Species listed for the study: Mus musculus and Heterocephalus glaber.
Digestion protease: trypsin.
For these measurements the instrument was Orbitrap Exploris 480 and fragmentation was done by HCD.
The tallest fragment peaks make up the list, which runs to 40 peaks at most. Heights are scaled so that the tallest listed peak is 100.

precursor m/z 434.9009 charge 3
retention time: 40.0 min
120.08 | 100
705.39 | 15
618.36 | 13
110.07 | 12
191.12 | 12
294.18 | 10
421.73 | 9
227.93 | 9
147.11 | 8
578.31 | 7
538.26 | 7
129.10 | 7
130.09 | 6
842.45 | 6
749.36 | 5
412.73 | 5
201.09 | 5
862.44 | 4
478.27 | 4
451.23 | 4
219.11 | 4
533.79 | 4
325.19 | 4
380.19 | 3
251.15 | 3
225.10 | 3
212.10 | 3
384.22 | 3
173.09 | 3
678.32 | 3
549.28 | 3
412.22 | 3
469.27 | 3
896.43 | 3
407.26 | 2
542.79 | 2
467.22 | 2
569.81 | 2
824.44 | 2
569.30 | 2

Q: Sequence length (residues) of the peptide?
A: Number of residues: 11.

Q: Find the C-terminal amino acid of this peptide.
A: Lysine, written K.

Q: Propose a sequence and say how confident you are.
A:
- FAELHSPNIFK	0.99

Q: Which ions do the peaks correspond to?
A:
110.07: immonium H
120.08: immonium F
129.10: y1-H2O
130.09: y1-NH3
147.11: y1
173.09: internal-AE-CO
191.12: a2
201.09: internal-AE
212.10: internal-PN
219.11: b2
225.10: internal-HS
251.15: internal-LH
294.18: y2
325.19: internal-PNI
380.19: internal-ELH
407.26: y3
412.22: internal-SPNI
412.73: y7-H2O(2+)
421.73: y7(2+)
451.23: internal-AELH
467.22: internal-ELHS
469.27: y8-H2O(2+)
478.27: y8(2+)
533.79: y9-H2O(2+)
542.79: y9(2+)
569.30: y10-H2O(2+)
569.81: y10-H2O(2+) M+1
578.31: y10(2+)
618.36: y5
705.39: y6
824.44: y7-H2O
842.45: y7
896.43: b8

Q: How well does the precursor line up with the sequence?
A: Computed m/z 434.8996, giving +3.1 ppm error.

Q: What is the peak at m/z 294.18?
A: m/z 294.18, ion y2, the last 2 residues (FK), charge 1+.

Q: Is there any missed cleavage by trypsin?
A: No missed sites.

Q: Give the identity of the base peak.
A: m/z 120.08 is assigned as immonium F, that is, the immonium ion of phenylalanine.